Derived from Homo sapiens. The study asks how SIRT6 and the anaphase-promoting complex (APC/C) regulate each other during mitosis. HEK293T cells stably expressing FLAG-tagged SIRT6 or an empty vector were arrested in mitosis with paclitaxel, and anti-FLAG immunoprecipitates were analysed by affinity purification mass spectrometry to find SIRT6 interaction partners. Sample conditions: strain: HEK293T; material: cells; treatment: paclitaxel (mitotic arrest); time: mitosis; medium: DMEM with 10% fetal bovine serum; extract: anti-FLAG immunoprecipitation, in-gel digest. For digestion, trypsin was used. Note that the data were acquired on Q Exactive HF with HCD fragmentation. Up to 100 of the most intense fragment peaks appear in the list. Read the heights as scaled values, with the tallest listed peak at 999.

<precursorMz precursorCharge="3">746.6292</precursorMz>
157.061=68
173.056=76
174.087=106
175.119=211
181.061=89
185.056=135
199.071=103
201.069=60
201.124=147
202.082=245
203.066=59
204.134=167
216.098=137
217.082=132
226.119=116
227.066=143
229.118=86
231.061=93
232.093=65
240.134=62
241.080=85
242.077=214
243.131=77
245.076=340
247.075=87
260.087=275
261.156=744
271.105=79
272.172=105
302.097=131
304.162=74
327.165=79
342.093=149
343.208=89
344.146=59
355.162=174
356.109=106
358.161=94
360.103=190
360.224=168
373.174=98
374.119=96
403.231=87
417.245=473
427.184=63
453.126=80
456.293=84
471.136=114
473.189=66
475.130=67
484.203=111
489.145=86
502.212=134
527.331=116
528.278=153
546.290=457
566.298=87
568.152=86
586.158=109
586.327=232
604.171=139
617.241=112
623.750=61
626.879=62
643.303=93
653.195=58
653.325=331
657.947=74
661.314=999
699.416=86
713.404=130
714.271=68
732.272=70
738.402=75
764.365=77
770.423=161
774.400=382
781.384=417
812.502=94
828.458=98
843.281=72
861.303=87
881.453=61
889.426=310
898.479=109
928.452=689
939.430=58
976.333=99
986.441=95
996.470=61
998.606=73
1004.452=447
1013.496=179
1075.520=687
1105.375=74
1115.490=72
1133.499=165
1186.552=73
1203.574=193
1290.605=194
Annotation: 204.134 = y2, 261.156 = y3, 360.224 = y4, 417.245 = y5, 546.290 = y6, 661.314 = y7, 774.400 = y8, 889.426 = y9, 1004.452 = y10, 1133.499 = y11, 173.056 = b2, 260.087 = b3, 373.174 = b4, 502.212 = b5, 617.241 = b6, 732.272 = b7, 861.303 = b8, 976.333 = b9, 1105.375 = b10, 528.278 = y6-H2O, 643.303 = y7-H2O, 986.441 = y10-H2O, 1115.490 = y11-H2O, 242.077 = b3-H2O, 355.162 = b4-H2O, 484.203 = b5-H2O, 232.093 = a3, 201.124 = internal SL, 203.066 = internal DD-CO, 217.082 = internal ED-CO, 227.066 = internal ED-H2O, 229.118 = internal DL, 231.061 = internal DD, 245.076 = internal ED, 302.097 = internal DEG, 342.093 = internal EDD-H2O, 344.146 = internal DDL, 356.109 = internal EDE-H2O, 358.161 = internal LED, 360.103 = internal EDD, 374.119 = internal EDE, 473.189 = internal LEDD, 475.130 = internal DDED, 489.145 = internal EDDE
Possible sequences:
#1 DGSLEDDEDEEDDLDEGVGGK 99%
Modified residues: none; Chemical formula: C87H132N22O47; Theoretical neutral mass: 2236.8615 Da; Precursor mass error: +1.9 ppm; Share of listed intensity explained: 53%; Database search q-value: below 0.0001; Source protein: General transcription factor 3C polypeptide 1 (GTF3C1, Q12789); Position in protein: 1609-1629; Species: Homo sapiens; Precursor neutral mass: 2236.866 Da; Residues whose order the peaks leave open: D1-G2, G20-K21